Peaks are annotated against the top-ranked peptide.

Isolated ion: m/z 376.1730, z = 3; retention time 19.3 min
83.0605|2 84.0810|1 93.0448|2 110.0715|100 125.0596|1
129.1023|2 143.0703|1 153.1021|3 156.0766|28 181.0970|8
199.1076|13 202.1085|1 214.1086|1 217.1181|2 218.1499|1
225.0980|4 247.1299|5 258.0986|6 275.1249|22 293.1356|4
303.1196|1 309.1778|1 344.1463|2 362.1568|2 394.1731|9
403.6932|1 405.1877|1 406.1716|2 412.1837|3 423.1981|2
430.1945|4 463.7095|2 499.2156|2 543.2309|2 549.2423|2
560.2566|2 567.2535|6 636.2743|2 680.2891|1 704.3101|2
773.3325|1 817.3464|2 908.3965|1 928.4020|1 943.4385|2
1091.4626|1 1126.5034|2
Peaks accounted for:
ion	m/z
immonium H	110.07
y1	156.08
b2-18	181.10
b2	199.11
int. HS	225.10
y2-18	275.12
y2	293.14
int. HSH-18	344.15
int. HSH	362.16
b4-18	405.19
y3-18	412.18
b4	423.20
y3	430.19
int. HSHH	499.22
y4-18	549.24
b5	560.26
y4	567.25
y5	704.31
y6-18	773.33
y7	928.40
parent	1126.50
What it could be:
  PTHSHHHHH (60%)
  PHTSHHHHH (15%)
The peaks leave doubt about the order of one residue pair.
Measured neutral mass: 1125.497 Da

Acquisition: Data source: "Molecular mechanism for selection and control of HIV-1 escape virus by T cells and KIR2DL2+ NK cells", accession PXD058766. The study's record names Homo sapiens and Human immunodeficiency virus 1. Peptides analyzed as is, no protease digest. Acquisition was done on Q Exactive HF.